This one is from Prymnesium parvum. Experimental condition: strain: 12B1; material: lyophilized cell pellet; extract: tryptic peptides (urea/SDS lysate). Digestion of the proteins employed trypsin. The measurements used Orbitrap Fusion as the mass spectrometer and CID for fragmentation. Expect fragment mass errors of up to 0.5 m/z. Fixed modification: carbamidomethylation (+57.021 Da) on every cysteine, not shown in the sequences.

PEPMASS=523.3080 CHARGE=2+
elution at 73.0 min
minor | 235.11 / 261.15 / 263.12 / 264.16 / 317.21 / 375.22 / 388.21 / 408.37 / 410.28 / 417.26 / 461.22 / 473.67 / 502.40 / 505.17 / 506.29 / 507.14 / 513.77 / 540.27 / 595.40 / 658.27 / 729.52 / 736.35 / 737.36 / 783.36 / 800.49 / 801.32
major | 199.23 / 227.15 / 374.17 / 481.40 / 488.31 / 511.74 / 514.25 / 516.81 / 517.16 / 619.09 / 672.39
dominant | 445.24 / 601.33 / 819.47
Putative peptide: LIFAGVGAAAR (prob. 0.99)
Mods: none
Theoretical neutral mass: 1044.6080 Da
Bonds covered: 7 of 10
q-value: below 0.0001
Protein: Sugar transporter SWEET1 (AB1Y20_010670, A0AB34IPE2)
Location: 164-174
Protein's organism: Prymnesium parvum
Fragment ions: a2 = 199.23, b2 = 227.15, y3 = 317.21, b3 = 374.17, y4 = 388.21, y9++ = 410.28, a4 = 417.26, y5 or b4 = 445.24, b5 = 502.40, parent-H2O++ = 514.25, y7 = 601.33, b7 = 658.27, y8 = 672.39, b8 = 729.52, b9 = 800.49, y9 = 819.47